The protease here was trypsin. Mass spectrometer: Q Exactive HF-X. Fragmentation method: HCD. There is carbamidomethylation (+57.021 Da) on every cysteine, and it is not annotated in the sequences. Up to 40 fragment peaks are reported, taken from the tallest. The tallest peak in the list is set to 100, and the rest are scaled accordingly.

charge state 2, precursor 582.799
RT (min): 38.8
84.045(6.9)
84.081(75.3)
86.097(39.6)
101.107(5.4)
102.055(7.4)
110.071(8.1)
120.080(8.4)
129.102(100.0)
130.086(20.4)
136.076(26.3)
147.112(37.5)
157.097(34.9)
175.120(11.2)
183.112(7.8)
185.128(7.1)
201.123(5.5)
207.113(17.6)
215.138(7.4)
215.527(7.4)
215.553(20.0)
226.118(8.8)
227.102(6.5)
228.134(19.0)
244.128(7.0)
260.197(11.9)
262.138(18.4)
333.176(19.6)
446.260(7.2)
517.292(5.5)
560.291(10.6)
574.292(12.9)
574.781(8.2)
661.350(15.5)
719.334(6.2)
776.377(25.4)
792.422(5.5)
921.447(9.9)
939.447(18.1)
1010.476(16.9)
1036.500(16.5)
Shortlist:
  KDEFQAIADK, probability 0.99
Mods: none; Elemental formula: C51H81N13O18; Intensity explained: 57%; Backbone bonds with an ion: 8 of 9; Measured neutral mass: 1163.583 Da
Annotated peaks: 147.112 y1; 262.138 y2; 333.176 y3; 446.260 y4; 517.292 y5; 792.422 y7; 1036.500 y9; 244.128 b2; 719.334 b6; 129.102 y1-H2O; 130.086 y1-NH3; 226.118 b2-H2O; 227.102 b2-NH3; 101.107 a1; 84.045 E-H2O immonium; 84.081 K-NH3 immonium; 86.097 L/I immonium; 102.055 E immonium; 120.080 F immonium
Apparently also in the isolation window: GVAYDTGGADIK (2+), giving 157.097 b2; 228.134 b3; 260.197 y2; 661.350 y7; 776.377 y8; 1010.476 y10